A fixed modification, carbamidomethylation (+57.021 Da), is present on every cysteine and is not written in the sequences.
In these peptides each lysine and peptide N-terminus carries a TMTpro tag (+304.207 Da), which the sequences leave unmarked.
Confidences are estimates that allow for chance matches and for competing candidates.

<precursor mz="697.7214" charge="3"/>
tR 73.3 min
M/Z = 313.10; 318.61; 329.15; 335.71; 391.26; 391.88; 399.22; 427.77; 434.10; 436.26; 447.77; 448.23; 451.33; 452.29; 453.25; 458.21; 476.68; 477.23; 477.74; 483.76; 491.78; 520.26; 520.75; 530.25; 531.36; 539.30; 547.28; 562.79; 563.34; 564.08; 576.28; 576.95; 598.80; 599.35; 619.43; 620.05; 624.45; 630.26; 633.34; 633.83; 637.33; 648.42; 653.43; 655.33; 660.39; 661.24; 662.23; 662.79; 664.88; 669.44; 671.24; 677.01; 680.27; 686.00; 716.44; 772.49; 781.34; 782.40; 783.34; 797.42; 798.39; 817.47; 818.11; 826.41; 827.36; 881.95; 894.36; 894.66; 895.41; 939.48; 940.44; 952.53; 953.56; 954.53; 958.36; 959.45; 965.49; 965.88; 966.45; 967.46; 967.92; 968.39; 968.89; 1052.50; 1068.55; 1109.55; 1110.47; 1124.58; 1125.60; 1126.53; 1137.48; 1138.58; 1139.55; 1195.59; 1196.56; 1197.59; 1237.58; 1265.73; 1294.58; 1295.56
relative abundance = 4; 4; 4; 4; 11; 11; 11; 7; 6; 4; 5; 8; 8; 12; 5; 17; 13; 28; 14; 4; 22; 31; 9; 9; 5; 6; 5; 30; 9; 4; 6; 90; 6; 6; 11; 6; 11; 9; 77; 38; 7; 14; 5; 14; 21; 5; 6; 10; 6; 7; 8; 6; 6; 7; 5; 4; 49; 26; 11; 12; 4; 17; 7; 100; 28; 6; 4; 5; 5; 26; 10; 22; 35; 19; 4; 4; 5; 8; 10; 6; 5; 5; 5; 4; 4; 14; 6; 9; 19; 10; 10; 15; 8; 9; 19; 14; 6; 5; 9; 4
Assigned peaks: 329.15: y3; 399.22: b4^2; 427.77: b5^2; 458.21: y4; 491.78: b6^2; 520.26: b7^2; 547.28: b2; 576.95: b8^2; 619.43: y12^2; 624.45: b9-H2O^2; 630.26: y6; 633.34: b9^2; 660.39: b3; 661.24: b3 iso1; 716.44: y14^2; 797.42: b4; 798.39: b4 iso1; 817.47: b13^2; 826.41: y8; 827.36: y8 iso1; 881.95: b14^2; 939.48: y9; 940.44: y9 iso1; 965.49: b6-NH3; 1052.50: y10; 1109.55: y11; 1110.47: y11 iso1; 1237.58: y12; 1265.73: b9; 1294.58: y13; 1295.56: y13 iso1
Top hit: ELLHGQGLLPVGDEGPR (very high)
Mass error: -1.0 ppm
Share of listed intensity explained: 45%
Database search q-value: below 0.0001
Protein match: ABC transporter ATP-binding protein (KY5_7618c, A0A291QMA1)
Protein positions: 258-274
Species: Streptomyces formicae
Precursor neutral mass: 2090.142 Da

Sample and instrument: The analysed material came from Streptomyces formicae. Sample conditions: material: whole-cell biomass; medium: SFM agar; time: 5 days growth. The peptides come from proteins digested with trypsin. Fragment spectra were generated by CID and measured on Orbitrap Eclipse. The fragment scans are low resolution (about ±0.5 m/z).